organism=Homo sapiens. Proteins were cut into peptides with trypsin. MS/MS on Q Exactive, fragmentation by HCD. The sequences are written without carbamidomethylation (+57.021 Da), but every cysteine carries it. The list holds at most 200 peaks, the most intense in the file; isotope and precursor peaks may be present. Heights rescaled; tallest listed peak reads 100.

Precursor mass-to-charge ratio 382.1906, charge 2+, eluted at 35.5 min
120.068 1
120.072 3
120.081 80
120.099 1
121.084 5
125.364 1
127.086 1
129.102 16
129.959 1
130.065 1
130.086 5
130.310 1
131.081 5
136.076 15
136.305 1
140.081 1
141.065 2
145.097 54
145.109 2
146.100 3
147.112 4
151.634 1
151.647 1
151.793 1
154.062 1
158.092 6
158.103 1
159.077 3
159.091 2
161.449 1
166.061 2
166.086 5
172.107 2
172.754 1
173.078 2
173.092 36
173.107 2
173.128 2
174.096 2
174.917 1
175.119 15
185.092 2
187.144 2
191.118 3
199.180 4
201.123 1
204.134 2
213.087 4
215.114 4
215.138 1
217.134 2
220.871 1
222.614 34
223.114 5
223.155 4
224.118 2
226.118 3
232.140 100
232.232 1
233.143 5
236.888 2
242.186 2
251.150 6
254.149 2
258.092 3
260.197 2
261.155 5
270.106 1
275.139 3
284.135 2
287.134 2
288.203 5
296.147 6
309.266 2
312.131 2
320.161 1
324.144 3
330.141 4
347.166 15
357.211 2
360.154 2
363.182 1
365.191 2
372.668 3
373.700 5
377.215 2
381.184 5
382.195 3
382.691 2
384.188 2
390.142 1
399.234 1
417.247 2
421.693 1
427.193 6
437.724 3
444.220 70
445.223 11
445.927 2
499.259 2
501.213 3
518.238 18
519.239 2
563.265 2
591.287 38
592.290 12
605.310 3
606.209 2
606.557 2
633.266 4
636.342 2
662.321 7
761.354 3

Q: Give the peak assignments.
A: 175.12 (y1 +R) | 232.14 (y2 +G) | 347.17 (y3 +D) | 444.22 (y4 +P) | 222.61 (y4^2+) | 591.29 (y5 +F) | 296.15 (y5^2+) | 662.32 (y6 +A) | 173.09 (b2 +TA) | 320.16 (b3 +F) | 158.09 (y1-NH3) | 215.11 (y2-NH3) | 330.14 (y3-NH3) | 427.19 (y4-NH3) | 145.10 (a2) | 185.09 (internal PD-CO) | 213.09 (internal PD) | 270.11 (internal PDG) | 360.15 (internal FPD) | 120.08 (imm. F) | 121.08 (imm. F isotope) | 146.10 (a2 isotope) | 174.10 (b2 isotope) | 223.11 (y4^2+ isotope) | 233.14 (y2 isotope) | 445.22 (y4 isotope) | 592.29 (y5 isotope)

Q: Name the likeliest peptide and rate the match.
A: TAFPDGR - 99%

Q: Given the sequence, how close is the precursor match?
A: The deviation from the calculated m/z of 382.1903 is +0.8 ppm.

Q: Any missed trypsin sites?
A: Missed cleavages: none.